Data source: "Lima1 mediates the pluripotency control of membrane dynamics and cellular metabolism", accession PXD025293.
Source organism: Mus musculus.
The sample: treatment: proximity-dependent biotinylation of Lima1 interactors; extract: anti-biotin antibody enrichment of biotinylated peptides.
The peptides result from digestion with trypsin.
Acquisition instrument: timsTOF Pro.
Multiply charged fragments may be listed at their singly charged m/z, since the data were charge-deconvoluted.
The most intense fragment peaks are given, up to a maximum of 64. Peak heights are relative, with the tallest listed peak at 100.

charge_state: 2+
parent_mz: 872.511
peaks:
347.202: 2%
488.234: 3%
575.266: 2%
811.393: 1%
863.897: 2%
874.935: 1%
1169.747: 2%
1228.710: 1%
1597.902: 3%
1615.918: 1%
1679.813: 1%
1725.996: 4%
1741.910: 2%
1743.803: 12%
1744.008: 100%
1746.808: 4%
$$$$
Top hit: RPLILQLVHVSPEDK, highly likely, 90%
Elemental formula: C79H134N22O22
Monoisotopic mass: 1743.0043 Da
Explained intensity: 79%
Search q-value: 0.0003
Protein match: Dynamin-1-like protein (Dnm1l, Q8K1M6)
Residues: 61-75
Taxon: Mus musculus
Peak annotations: y4 488.234, y5 575.266, y7 811.393, b10 1169.747, b14 1597.902, precursor 1744.008